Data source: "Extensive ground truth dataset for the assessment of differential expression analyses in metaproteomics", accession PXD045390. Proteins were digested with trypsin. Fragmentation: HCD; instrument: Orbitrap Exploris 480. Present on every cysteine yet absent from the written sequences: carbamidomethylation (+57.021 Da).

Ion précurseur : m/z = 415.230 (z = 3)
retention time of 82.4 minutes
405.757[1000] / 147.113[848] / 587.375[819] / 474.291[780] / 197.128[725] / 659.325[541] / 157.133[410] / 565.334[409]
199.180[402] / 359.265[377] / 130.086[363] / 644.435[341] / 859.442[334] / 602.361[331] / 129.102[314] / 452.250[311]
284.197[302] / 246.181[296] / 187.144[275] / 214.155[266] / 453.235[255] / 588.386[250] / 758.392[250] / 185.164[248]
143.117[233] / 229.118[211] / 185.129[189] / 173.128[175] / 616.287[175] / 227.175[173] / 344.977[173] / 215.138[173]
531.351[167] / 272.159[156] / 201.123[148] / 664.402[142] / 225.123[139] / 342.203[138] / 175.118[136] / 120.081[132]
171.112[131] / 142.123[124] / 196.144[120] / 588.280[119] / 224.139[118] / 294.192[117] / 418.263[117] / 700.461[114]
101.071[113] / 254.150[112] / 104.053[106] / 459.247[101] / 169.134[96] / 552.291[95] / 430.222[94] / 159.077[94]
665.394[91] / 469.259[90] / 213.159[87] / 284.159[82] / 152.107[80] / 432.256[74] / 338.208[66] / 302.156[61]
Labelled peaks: 175.118 -> y1; 459.247 -> y3; 588.280 -> y4; 659.325 -> y5; 758.392 -> y6; 859.442 -> y7; 430.222 -> y7(2+); 215.138 -> b2; 272.159 -> b3; 197.128 -> b2-H2O; 254.150 -> b3-H2O; 187.144 -> a2; 120.081 -> immonium F
Proposed peptide: LTGLTVAEHFR, confident
Modifications: none
Chemical formula: C56H90N16O16
Intensity explained: 20%
Backbone bonds with an ion: 8 of 10
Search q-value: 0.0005
Cleavage: one end was not made by the enzyme
Stretches of unproven order: L1-T2, H9-F10